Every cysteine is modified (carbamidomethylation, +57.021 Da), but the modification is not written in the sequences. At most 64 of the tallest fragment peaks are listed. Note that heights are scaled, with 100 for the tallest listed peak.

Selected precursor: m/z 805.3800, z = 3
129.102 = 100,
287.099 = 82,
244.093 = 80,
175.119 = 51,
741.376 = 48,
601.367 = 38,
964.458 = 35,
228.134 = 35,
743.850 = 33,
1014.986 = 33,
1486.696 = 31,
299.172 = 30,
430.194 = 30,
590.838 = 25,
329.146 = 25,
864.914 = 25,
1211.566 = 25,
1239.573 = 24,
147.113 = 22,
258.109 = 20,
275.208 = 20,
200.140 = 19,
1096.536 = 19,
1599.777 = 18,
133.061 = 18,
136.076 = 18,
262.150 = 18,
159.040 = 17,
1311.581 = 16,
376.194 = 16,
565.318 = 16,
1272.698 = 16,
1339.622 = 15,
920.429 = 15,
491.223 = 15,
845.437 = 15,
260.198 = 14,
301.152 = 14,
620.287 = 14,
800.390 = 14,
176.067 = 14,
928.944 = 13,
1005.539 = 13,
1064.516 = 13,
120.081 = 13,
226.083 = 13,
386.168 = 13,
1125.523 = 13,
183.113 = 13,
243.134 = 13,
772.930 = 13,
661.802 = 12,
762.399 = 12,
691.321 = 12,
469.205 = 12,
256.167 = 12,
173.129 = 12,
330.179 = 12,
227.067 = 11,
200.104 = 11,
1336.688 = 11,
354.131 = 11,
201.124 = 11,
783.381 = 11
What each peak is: {"147.113": "y1", "275.208": "y2", "601.367": "y6", "845.437": "y8", "1096.536": "y10", "1211.566": "y11", "1339.622": "y12", "1486.696": "y13", "743.850": "y13(2+)", "1599.777": "y14", "800.390": "y14(2+)", "864.914": "y15(2+)", "928.944": "y16(2+)", "964.458": "y17(2+)", "1014.986": "y18(2+)", "1064.516": "y19(2+)", "159.040": "b1", "287.099": "b2", "386.168": "b3", "129.102": "y1-18", "661.802": "y12-17(2+)", "920.429": "y16-17(2+)", "469.205": "b4-18", "301.152": "internal TAQ", "329.146": "internal AQE", "430.194": "internal TAQE", "120.081": "imm F"}
ID: [Carbamyl]-DQVTAQEIFQDNHEDGPTAKK (high)
Molecular formula: C101H156N30O39
Error: +1.5 ppm
Bond coverage: 15 of 20
Organism: Homo sapiens
Neutral mass: 2413.118 Da

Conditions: Biological source: Homo sapiens. Sample conditions: clinical group: histologically normal; time: adult; material: natural killer cells; extract: basic reversed-phase peptide fractionation; method: basic reversed-phase fractionation, LTQ Orbitrap Elite; fraction: 16. enzyme=trypsin. Tandem mass spectra were obtained by HCD.